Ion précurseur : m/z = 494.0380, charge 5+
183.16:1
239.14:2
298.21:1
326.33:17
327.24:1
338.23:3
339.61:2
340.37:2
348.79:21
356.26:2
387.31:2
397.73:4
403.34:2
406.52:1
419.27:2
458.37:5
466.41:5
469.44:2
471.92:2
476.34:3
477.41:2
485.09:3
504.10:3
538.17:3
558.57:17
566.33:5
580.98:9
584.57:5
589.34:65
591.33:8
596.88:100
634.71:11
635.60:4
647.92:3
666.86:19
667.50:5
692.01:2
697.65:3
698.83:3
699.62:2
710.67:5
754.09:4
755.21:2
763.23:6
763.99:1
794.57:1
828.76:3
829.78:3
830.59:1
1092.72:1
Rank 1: ISHMPIDYIHVSMMDTHATTR[+10.0083]
Probability correct: 0.99
Elemental formula: C99[13C]6H166N26[15N]4O32S3; Theoretical neutral mass: 2465.1529 Da; Explained intensity: 60%; Bond coverage: 12 of 20; From protein: NADH-dependent flavin oxidoreductase (NWMN_0826, A0A0H3KBS1); Precursor neutral mass: 2465.154 Da
Peaks accounted for: y_4 = 458.37; y_6^2 +TH = 348.79; y_8^2 +MD = 471.92; y_10^2 +SM = 580.98; y_12^3 +HV = 466.41; y_13^3 +I = 504.10; y_14^3 +Y = 558.57; y_15^3 +D = 596.88; y_16^3 +I = 634.71; y_17^3 +P = 666.86; y_18^3 +M = 710.67; b_3 +ISH = 338.23; b_4 +M = 469.44; b_5 +P = 566.33; b_6^2 +I = 340.37; b_7^2 +D = 397.73; b_12^2 = 697.65; b_13-H2O^2 = 754.09; b_15^3 or y_15-NH3^3 = 591.33

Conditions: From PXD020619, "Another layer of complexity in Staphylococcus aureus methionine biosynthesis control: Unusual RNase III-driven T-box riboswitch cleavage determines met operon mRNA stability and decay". The sample derives from Staphylococcus aureus subsp. aureus str. Newman. Sample conditions: strain: Newman; material: cells; medium: chemically defined medium without methionine; treatment: methionine addition after methionine deprivation; dose: 10 mM methionine. Digestion: trypsin. Expect fragment mass errors of up to 0.5 m/z.